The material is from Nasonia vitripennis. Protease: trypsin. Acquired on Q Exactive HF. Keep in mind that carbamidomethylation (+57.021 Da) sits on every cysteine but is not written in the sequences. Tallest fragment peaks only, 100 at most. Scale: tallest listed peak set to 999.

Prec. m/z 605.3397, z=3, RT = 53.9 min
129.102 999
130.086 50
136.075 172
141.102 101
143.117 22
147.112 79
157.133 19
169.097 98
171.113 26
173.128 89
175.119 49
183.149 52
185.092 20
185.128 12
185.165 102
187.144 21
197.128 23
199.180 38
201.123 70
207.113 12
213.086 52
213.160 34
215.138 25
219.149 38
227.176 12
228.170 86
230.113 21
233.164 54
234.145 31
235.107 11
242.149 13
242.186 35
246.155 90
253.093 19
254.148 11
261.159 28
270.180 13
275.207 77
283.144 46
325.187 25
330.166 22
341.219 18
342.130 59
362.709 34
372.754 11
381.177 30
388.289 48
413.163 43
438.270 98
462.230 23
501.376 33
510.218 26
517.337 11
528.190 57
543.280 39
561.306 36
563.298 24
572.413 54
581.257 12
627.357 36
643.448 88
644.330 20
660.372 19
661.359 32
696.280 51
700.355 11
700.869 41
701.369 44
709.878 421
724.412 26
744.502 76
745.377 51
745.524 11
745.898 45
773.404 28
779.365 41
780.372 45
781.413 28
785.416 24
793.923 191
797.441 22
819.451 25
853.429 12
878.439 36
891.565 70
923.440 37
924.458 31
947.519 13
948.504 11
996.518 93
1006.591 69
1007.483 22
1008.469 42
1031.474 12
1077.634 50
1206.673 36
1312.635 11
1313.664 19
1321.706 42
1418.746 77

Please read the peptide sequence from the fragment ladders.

The 3+ precursor ion, m/z 605.3397, has neutral mass 1812.997 Da.

y series, read from the C-terminus, starting from water plus a proton (19.018):
y1 147.112: +128.094 = K
y2 275.207: +128.095 = K
y3 388.289: +113.082 = L/I
y4 501.376: +113.087 = L/I
y5 572.413: +71.037 = A
y6 643.448: +71.035 = A
y7 744.502: +101.054 = T
y8 891.565: +147.063 = F
y9 1006.591: +115.026 = D
y10 1077.634: +71.043 = A
y11 1206.673: +129.039 = E
y12 1321.706: +115.033 = D
y13 1418.746: +97.040 = P
End of the y ladder to MH+: 395.26 = a stretch of undetermined residues

The b-ion series, read from the N-terminus, with a start of 1.007 (one proton):
b2 228.170: +227.163 = a gap that may be K + V (this step gives no order)
b ion 923.440: +695.270 = a stretch of undetermined residues

Joining the ladders at b 228.170 and y 1418.746: 168.10 = a gap that may be A + P (this step gives no order)

The steps fix [227.163][168.10]PDEADFTAALLKK, where a mass stands for residues that they leave open. I and L are not distinguished.

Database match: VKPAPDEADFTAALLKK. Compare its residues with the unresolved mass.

The gap of 227.163 is VK, calculated 227.163.
The gap of 168.10 is PA, calculated 168.090.
Peptide mass: 1812.999 Da (calculated).

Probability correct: 99%
Marked peaks: 147.11: y1, 275.21: y2, 388.29: y3, 501.38: y4, 572.41: y5, 643.45: y6, 744.50: y7, 372.75: y7^2, 891.57: y8, 1006.59: y9, 1077.63: y10, 1206.67: y11, 1321.71: y12, 661.36: y12^2, 1418.75: y13, 709.88: y13^2, 793.92: y15^2, 228.17: b2, 923.44: b9, 462.23: b9^2, 129.10: y1-18, 130.09: y1-17, 700.87: y13-18^2, 701.37: y13-17^2, 785.42: y15-17^2, 342.13: int PDE, 381.18: int PAPD, 413.16: int APDE, 510.22: int PAPDE, 528.19: int PDEAD, 581.26: int PAPDEA